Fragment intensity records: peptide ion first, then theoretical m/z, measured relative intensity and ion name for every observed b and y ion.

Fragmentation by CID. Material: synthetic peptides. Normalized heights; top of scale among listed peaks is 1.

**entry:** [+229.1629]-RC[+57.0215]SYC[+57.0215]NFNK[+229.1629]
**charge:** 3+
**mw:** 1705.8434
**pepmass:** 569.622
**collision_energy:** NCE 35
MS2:
188.642 / 0.06 y1²⁺, 273.655 / 0.06 b2²⁺, 317.171 / 0.04 b3²⁺, 319.197 / 0.02 y3²⁺, 376.276 / 0.71 y1, 386.271 / 0.12 b1, 398.702 / 0.06 b4²⁺, 456.234 / 0.20 y5²⁺,
478.718 / 0.29 b5²⁺, 490.319 / 1.00 y2, 535.739 / 0.96 b6²⁺, 537.766 / 0.31 y6²⁺, 546.302 / 0.24 b2, 609.273 / 0.33 b7²⁺, 633.334 / 0.08 b3, 637.387 / 0.67 y3,
661.297 / 0.10 y8²⁺, 666.295 / 0.92 b8²⁺, 751.430 / 0.35 y4, 796.397 / 0.12 b4, 911.461 / 0.04 y5, 956.428 / 0.02 b5, 1070.471 / 0.04 b6, 1161.556 / 0.04 y7,
1321.587 / 0.02 y8, 1331.582 / 0.04 b8
//

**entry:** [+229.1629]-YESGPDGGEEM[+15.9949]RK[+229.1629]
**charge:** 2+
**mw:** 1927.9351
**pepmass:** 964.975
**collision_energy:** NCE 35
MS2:
376.276 / 0.05 y1, 393.234 / 0.04 b1, 522.276 / 0.11 b2, 526.274 / 0.01 y7²⁺, 609.308 / 0.04 b3, 666.330 / 0.04 b4, 679.412 / 0.05 y3, 704.340 / 0.04 y11²⁺,
777.341 / 0.01 b12²⁺, 808.455 / 0.04 y4, 878.409 / 1.00 b6, 935.431 / 0.14 b7, 937.497 / 0.01 y5, 1051.540 / 0.49 y7, 1121.495 / 0.07 b9, 1250.537 / 0.09 b10,
1263.620 / 0.01 y9, 1320.641 / 0.01 y10, 1407.674 / 0.03 y11, 1553.674 / 0.01 b12
//

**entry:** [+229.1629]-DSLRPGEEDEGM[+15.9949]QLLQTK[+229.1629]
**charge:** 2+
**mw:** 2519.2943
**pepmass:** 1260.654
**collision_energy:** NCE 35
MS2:
984.531 / 0.01 b7, 1022.496 / 0.01 b16²⁺, 1088.559 / 0.06 y17²⁺, 1113.574 / 0.02 b8, 1163.666 / 0.01 y8, 1228.601 / 1.00 b9, 1292.708 / 0.02 y9, 1357.643 / 0.01 b10
//

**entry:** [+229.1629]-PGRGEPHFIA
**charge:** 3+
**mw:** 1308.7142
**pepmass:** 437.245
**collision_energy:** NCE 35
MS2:
203.139 / 0.07 y2, 350.207 / 0.03 y3, 363.708 / 0.22 b5²⁺, 480.764 / 1.00 b7²⁺, 540.346 / 0.06 b3, 554.298 / 0.99 b8²⁺, 584.319 / 0.04 y5, 610.841 / 0.06 b9²⁺
//

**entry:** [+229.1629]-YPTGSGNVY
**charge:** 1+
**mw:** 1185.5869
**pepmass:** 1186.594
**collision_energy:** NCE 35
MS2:
393.234 / 0.17 b1, 490.286 / 0.02 b2, 591.334 / 0.09 b3, 596.267 / 0.09 y6, 648.355 / 0.07 b4, 697.315 / 0.02 y7, 735.387 / 0.12 b5, 792.409 / 0.08 b6,
794.368 / 0.86 y8, 906.452 / 0.70 b7, 1005.520 / 1.00 b8
//

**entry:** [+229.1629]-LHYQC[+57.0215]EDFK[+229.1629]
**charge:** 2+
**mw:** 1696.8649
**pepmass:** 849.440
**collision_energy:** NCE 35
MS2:
343.254 / 0.15 b1, 376.276 / 0.16 y1, 464.226 / 0.01 y5²⁺, 480.313 / 0.20 b2, 523.344 / 1.00 y2, 530.758 / 0.01 b6²⁺, 588.271 / 0.03 b7²⁺, 638.371 / 0.14 y3,
643.377 / 0.16 b3, 678.316 / 0.28 y8²⁺, 767.414 / 0.08 y4, 771.435 / 0.35 b4, 927.444 / 0.20 y5, 931.466 / 0.05 b5, 1055.503 / 0.19 y6, 1060.508 / 0.10 b6,
1175.535 / 0.85 b7, 1218.566 / 0.33 y7, 1322.604 / 0.07 b8, 1355.625 / 0.33 y8
//

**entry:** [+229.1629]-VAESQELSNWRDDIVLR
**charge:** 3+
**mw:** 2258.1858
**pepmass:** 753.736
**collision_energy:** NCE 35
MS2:
288.203 / 0.03 y2, 308.195 / 0.01 y5²⁺, 329.239 / 0.11 b1, 387.271 / 0.04 y3, 400.276 / 0.07 b2, 500.355 / 0.73 y4, 529.318 / 0.24 b3, 593.820 / 0.05 y9²⁺,
615.382 / 0.28 y5, 616.350 / 0.14 b4, 637.336 / 0.04 y10²⁺, 693.878 / 0.75 y11²⁺, 730.409 / 0.13 y6, 765.399 / 0.07 b11²⁺, 822.913 / 0.34 b12²⁺, 865.945 / 0.22 y14²⁺,
873.452 / 0.39 b6, 880.426 / 1.00 b13²⁺, 886.510 / 0.01 y7, 930.466 / 0.10 y15²⁺, 936.968 / 0.19 b14²⁺, 965.984 / 0.54 y16²⁺, 986.536 / 0.45 b7, 1043.044 / 0.68 b16²⁺,
1073.568 / 0.05 b8, 1187.611 / 0.06 b9
//

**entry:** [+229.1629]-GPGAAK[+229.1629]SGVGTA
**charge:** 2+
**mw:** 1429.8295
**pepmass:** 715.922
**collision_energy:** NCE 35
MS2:
248.124 / 0.02 y3, 287.192 / 0.14 b1, 384.244 / 0.03 b2, 441.266 / 0.05 b3, 460.274 / 0.01 y8²⁺, 470.803 / 0.29 b6²⁺, 491.246 / 0.01 y6, 495.793 / 0.01 y9²⁺,
512.303 / 0.13 b4, 514.319 / 0.28 b7²⁺, 524.303 / 0.02 y10²⁺, 542.829 / 0.37 b8²⁺, 572.830 / 0.10 y11²⁺, 583.340 / 0.13 b5, 592.364 / 0.86 b9²⁺, 620.874 / 0.63 b10²⁺,
671.398 / 1.00 b11²⁺, 848.504 / 0.13 y7, 919.541 / 0.15 y8, 940.598 / 0.05 b6, 990.578 / 0.06 y9, 1027.630 / 0.05 b7, 1047.600 / 0.03 y10, 1084.651 / 0.02 b8,
1144.652 / 0.26 y11, 1183.720 / 0.05 b9
//

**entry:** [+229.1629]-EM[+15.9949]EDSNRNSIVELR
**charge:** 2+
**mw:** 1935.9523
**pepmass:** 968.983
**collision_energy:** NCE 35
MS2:
750.318 / 0.50 b4, 789.881 / 0.50 y13²⁺, 951.393 / 1.00 b6, 1187.649 / 1.00 y10, 1649.764 / 0.25 b12
//

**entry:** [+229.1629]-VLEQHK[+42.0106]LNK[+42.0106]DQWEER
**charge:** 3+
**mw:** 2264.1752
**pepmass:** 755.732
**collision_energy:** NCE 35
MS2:
304.162 / 0.22 y2, 329.239 / 0.10 b1, 418.745 / 0.23 b5²⁺, 433.204 / 0.16 y3, 442.323 / 0.13 b2, 503.798 / 1.00 b6²⁺, 560.340 / 0.60 b7²⁺, 571.365 / 0.72 b3,
573.762 / 0.06 y8²⁺, 617.361 / 0.44 b8²⁺, 619.283 / 0.26 y4, 630.304 / 0.03 y9²⁺, 699.424 / 0.69 b4, 702.414 / 0.67 b9²⁺, 715.357 / 0.30 y10²⁺, 747.342 / 0.13 y5,
759.927 / 0.40 b10²⁺, 783.887 / 0.24 y11²⁺, 823.957 / 0.24 b11²⁺, 836.483 / 0.63 b5, 847.916 / 0.18 y12²⁺, 862.369 / 0.54 y6, 912.437 / 0.02 y13²⁺, 916.996 / 0.22 b12²⁺,
968.979 / 0.05 y14²⁺, 981.518 / 0.53 b13²⁺, 1006.588 / 0.14 b6, 1032.474 / 0.31 y7, 1046.039 / 0.34 b14²⁺, 1119.672 / 0.11 b7, 1146.517 / 0.78 y8, 1233.715 / 0.03 b8,
1259.601 / 0.70 y9, 1403.821 / 0.02 b9, 1429.707 / 0.15 y10, 1518.848 / 0.02 b10
//

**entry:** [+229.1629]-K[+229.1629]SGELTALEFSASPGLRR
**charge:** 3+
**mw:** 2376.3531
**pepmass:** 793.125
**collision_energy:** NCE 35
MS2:
294.218 / 0.02 b1²⁺, 299.693 / 0.04 y5²⁺, 337.734 / 0.02 b2²⁺, 343.209 / 0.04 y6²⁺, 378.727 / 0.04 y7²⁺, 422.243 / 0.08 y8²⁺, 430.766 / 0.23 b4²⁺, 444.304 / 0.04 y3,
487.308 / 0.15 b5²⁺, 495.778 / 0.35 y9²⁺, 501.326 / 0.06 y4, 537.832 / 0.35 b6²⁺, 560.299 / 0.08 y10²⁺, 573.350 / 0.67 b7²⁺, 587.428 / 0.17 b1, 598.378 / 0.13 y5,
616.841 / 0.12 y11²⁺, 629.892 / 0.67 b8²⁺, 652.359 / 0.08 y12²⁺, 674.460 / 0.10 b2, 685.410 / 0.19 y6, 694.414 / 0.90 b9²⁺, 702.883 / 0.12 y13²⁺, 731.482 / 0.12 b3,
756.448 / 0.21 y7, 759.425 / 0.50 y14²⁺, 767.948 / 0.58 b10²⁺, 811.464 / 0.25 b11²⁺, 823.947 / 0.06 y15²⁺, 843.480 / 0.12 y8, 846.982 / 0.08 b12²⁺, 852.457 / 0.08 y16²⁺,
860.524 / 0.21 b4, 890.498 / 0.23 b13²⁺, 895.973 / 0.27 y17²⁺, 939.025 / 0.04 b14²⁺, 967.535 / 0.04 b15²⁺, 973.608 / 0.23 b5, 990.548 / 0.13 y9, 1024.077 / 0.12 b16²⁺,
1074.656 / 0.13 b6, 1102.128 / 1.00 b17²⁺, 1119.591 / 0.06 y10, 1145.693 / 0.10 b7, 1232.675 / 0.02 y11, 1258.777 / 0.06 b8, 1303.712 / 0.02 y12, 1387.820 / 0.15 b9
//

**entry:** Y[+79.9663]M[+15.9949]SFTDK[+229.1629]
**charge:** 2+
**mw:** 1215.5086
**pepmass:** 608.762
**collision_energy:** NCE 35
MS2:
376.276 / 0.38 y1, 391.072 / 0.73 b2, 413.729 / 0.02 y5²⁺, 478.104 / 0.13 b3, 487.247 / 0.04 y6²⁺, 491.303 / 0.26 y2, 592.350 / 0.75 y3, 625.173 / 0.07 b4,
726.220 / 0.11 b5, 739.419 / 0.22 y4, 826.451 / 1.00 y5, 841.247 / 0.13 b6
//

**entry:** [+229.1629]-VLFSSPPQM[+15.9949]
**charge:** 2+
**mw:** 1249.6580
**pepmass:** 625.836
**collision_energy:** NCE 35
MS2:
329.239 / 0.02 b1, 391.165 / 0.04 y3, 442.323 / 0.03 b2, 488.217 / 0.93 y4, 575.249 / 0.10 y5, 589.391 / 0.11 b3, 662.281 / 0.03 y6, 676.423 / 0.10 b4,
763.455 / 1.00 b5, 809.350 / 0.02 y7, 860.508 / 0.03 b6, 922.434 / 0.02 y8, 957.561 / 0.02 b7, 1085.619 / 0.14 b8
//

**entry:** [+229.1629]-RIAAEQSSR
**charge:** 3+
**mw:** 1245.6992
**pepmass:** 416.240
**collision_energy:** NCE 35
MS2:
175.119 / 0.48 y1, 193.639 / 0.16 b1²⁺, 250.181 / 0.06 b2²⁺, 262.151 / 0.10 y2, 285.700 / 0.13 b3²⁺, 303.646 / 0.19 y5²⁺, 321.218 / 0.16 b4²⁺, 339.164 / 0.13 y6²⁺,
349.183 / 0.39 y3, 374.683 / 0.10 y7²⁺, 386.271 / 1.00 b1, 431.225 / 0.03 y8²⁺, 449.769 / 0.45 b6²⁺, 477.242 / 0.52 y4, 493.285 / 0.42 b7²⁺, 499.355 / 0.10 b2,
536.801 / 0.42 b8²⁺, 570.393 / 0.06 b3, 606.284 / 0.23 y5, 641.430 / 0.13 b4, 677.321 / 0.16 y6, 748.358 / 0.03 y7, 861.442 / 0.03 y8
//